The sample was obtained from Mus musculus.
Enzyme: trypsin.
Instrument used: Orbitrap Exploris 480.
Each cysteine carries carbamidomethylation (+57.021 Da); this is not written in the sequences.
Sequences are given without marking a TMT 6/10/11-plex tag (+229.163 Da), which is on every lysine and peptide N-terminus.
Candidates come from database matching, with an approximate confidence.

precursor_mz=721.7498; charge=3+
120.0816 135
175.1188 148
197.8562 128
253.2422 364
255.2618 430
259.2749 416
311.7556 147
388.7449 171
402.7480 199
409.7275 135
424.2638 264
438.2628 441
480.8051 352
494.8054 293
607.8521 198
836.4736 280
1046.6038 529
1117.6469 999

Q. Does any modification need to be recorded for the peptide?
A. Nope.

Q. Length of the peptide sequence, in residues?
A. 15 residues in total.

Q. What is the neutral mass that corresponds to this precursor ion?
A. M = (m/z − 1.00728) × 3 = 2162.228 Da.

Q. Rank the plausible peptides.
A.
- KGCALEPIQSVSFLR - 0.99

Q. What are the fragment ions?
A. [(1117.65, "b_6"), (1046.60, "y_9"), (438.26, "b_4++"), (494.81, "b_5++"), (836.47, "y_7"), (402.75, "b_3++"), (607.85, "b_7++"), (175.12, "y_1"), (409.73, "y_7-H2O++"), (120.08, "immonium F")]